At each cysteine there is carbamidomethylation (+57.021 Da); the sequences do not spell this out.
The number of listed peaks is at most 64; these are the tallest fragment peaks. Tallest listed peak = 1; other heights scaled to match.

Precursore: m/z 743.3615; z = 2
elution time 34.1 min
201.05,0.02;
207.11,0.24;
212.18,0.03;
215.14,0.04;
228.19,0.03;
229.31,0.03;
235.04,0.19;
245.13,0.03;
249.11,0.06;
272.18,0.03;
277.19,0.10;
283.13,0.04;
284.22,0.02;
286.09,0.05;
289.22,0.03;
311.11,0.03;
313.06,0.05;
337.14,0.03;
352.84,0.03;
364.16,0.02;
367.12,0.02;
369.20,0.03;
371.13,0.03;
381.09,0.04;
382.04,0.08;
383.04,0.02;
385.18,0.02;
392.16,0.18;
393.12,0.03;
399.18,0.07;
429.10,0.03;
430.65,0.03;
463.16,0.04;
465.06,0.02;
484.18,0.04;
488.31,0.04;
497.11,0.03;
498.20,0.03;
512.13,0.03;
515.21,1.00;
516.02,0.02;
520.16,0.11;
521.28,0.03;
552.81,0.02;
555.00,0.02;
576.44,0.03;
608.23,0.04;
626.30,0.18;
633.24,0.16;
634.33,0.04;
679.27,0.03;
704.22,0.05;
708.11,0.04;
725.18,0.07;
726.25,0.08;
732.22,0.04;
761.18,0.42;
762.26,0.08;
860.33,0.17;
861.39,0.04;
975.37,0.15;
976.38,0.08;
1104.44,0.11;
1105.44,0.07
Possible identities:
  AYFEDVGALGCRK: near certain
Monoisotopic mass: 1484.7082 Da
Error: +0.2 ppm
Bonds covered: 9 of 12
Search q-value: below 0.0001
Protein match: Cysteine--tRNA ligase (cysS, Q06752)
Protein positions: 96-108
Taxon: Bacillus subtilis
Observed mass: 1484.708 Da
Stretches of unproven order: A1-Y2, C11-K13
Fragment ions:
201.05,0.02 n/a;
207.11,0.24 a2;
212.18,0.03 n/a;
215.14,0.04 n/a;
228.19,0.03 n/a;
229.31,0.03 n/a;
235.04,0.19 b2;
245.13,0.03 n/a;
249.11,0.06 n/a;
272.18,0.03 n/a;
277.19,0.10 n/a;
283.13,0.04 n/a;
284.22,0.02 n/a;
286.09,0.05 y2-NH3;
289.22,0.03 n/a;
311.11,0.03 n/a;
313.06,0.05 n/a;
337.14,0.03 n/a;
352.84,0.03 n/a;
364.16,0.02 b3-H2O;
367.12,0.02 n/a;
369.20,0.03 n/a;
371.13,0.03 n/a;
381.09,0.04 y7++;
382.04,0.08 b3;
383.04,0.02 b3 isotope;
385.18,0.02 n/a;
392.16,0.18 n/a;
393.12,0.03 n/a;
399.18,0.07 n/a;
429.10,0.03 n/a;
430.65,0.03 y8++;
463.16,0.04 y3;
465.06,0.02 n/a;
484.18,0.04 n/a;
488.31,0.04 n/a;
497.11,0.03 n/a;
498.20,0.03 n/a;
512.13,0.03 n/a;
515.21,1.00 n/a;
516.02,0.02 n/a;
520.16,0.11 y4;
521.28,0.03 y4 isotope;
552.81,0.02 n/a;
555.00,0.02 n/a;
576.44,0.03 n/a;
608.23,0.04 b5-H2O;
626.30,0.18 y11++ or b5;
633.24,0.16 y5;
634.33,0.04 y5 isotope;
679.27,0.03 n/a;
704.22,0.05 y6;
708.11,0.04 n/a;
725.18,0.07 b6;
726.25,0.08 n/a;
732.22,0.04 n/a;
761.18,0.42 y7;
762.26,0.08 y7 isotope;
860.33,0.17 y8;
861.39,0.04 y8 isotope;
975.37,0.15 y9;
976.38,0.08 y9 isotope;
1104.44,0.11 y10;
1105.44,0.07 y10 isotope

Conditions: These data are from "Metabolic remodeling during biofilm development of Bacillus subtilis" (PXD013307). The sample is from Bacillus subtilis subsp. subtilis NCIB 3610 = ATCC 6051 = DSM 10. Conditions of this sample: strain: NCIB 3610; material: pellicle biofilm cells; time: 28 h. Proteins were cut into peptides with trypsin. The experiment used HCD for fragmentation. Fragment tolerance: 0.5 m/z.